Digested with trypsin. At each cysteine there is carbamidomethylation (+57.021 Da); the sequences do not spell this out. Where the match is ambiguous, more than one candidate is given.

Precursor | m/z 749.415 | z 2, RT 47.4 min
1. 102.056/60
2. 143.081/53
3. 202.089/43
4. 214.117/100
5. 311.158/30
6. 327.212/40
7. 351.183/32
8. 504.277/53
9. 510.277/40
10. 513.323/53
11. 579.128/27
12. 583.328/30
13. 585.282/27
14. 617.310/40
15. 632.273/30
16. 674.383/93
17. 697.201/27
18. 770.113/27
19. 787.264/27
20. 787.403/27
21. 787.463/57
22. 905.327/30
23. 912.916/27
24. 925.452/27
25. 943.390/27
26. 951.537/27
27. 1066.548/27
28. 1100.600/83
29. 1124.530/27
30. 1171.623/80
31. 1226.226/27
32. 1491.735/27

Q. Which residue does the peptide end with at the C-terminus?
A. K, lysine.

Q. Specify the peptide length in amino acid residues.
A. The peptide has 15 residues.

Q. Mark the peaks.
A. 102.056 immonium E; 143.081 b2; 214.117 b3; 583.328 b7; 674.383 y6; 787.463 y7; 1100.600 y10; 1171.623 y11

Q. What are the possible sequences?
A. AAALANAQLGLIDEK, probability 0.99

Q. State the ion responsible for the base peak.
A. You are looking at b3 at m/z 214.117, which corresponds to the first 3 residues (AAA), charge 1+.

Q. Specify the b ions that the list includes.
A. b2, b3 and b7.

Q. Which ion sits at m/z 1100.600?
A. The peak at m/z 1100.600 comes from y10, that is, the last 10 residues (NAQLGLIDEK), charge 1+.

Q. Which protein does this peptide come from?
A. Aspartate ammonia-lyase (aspA, Q9ZLI5, Helicobacter pylori), residues 53 to 67.